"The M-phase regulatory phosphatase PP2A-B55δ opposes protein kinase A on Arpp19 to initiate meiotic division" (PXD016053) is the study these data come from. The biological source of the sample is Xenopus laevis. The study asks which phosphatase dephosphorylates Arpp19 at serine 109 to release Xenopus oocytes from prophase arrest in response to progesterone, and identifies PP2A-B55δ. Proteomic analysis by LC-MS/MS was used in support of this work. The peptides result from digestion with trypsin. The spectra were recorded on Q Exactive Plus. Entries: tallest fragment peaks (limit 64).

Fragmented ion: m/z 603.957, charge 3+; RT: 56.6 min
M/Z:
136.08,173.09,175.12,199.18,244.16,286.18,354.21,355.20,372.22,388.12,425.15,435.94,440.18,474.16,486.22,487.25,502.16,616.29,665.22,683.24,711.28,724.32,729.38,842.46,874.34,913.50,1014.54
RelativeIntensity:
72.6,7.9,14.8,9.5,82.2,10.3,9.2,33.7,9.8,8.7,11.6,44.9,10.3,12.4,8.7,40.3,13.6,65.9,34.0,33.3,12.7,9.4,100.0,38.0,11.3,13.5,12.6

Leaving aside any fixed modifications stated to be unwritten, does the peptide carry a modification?
Yes: oxidation on M3.

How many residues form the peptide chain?
The peptide is 15 residues long.

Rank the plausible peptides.
EEM[Oxidation]NYITAIIEDQPK - very strong, 99%

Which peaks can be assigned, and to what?
| m/z | ion |
|---|---|
| 729.38 | y6 |
| 244.16 | y2 |
| 136.08 | imm. Y |
| 616.29 | y5 |
| 487.25 | y4 |
| 842.46 | y7 |
| 665.22 | b5-H2O |
| 355.20 | y3-NH3 |
| 683.24 | b5 |
| 502.16 | b4-H2O |
| 913.50 | y8 |
| 1014.54 | y9 |
| 425.15 | internal-M[Oxidation]NY |
| 286.18 | internal-ITA |
| 372.22 | y3 |
| 354.21 | y3-H2O |
| 388.12 | b3-H2O |
| 173.09 | internal-TA |

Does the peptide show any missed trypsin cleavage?
Count: 0.

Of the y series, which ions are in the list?
y2, y3, y4, y5, y6, y7, y8 and y9.

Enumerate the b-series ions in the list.
b5.